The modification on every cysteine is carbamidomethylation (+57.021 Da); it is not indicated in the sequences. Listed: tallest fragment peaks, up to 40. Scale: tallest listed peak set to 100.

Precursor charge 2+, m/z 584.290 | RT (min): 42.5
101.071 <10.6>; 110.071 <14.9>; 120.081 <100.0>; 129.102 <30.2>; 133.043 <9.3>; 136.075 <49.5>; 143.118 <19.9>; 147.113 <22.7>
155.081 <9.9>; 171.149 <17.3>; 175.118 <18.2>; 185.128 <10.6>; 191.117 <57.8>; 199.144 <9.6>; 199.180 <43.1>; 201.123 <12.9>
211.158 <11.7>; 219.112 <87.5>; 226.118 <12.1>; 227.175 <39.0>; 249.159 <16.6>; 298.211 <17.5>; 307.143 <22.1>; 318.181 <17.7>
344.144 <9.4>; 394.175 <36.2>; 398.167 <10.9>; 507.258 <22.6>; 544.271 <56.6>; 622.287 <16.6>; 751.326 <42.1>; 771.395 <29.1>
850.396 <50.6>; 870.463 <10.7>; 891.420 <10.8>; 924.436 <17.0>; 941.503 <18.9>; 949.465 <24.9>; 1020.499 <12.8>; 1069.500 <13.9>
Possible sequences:
1. FAVVEDISCK - 0.99
Modified residues: only the fixed ones
Theoretical neutral mass: 1166.5642 Da
Cleavages seen: 9 of 9
Observed mass: 1166.565 Da
Marked peaks:
y1: 147.11
y2: 307.14
y3: 394.18
y4: 507.26
y5: 622.29
y6: 751.33
y7: 850.40
y8: 949.47
y9: 1020.50
b2: 219.11
b3: 318.18
y1-H2O: 129.10
a2: 191.12
int VV-CO: 171.15
int VV: 199.14
int IS: 201.12
int VED: 344.14
imm(F): 120.08
imm(C(cam)): 133.04

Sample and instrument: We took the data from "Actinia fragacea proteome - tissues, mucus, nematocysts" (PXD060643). The sample was prepared from Actinia fragacea. Recorded for this sample: material: nematocysts; extract: SDT buffer protein extract, trypsin digest. Digestion enzyme: trypsin. The instrument used was Q Exactive HF.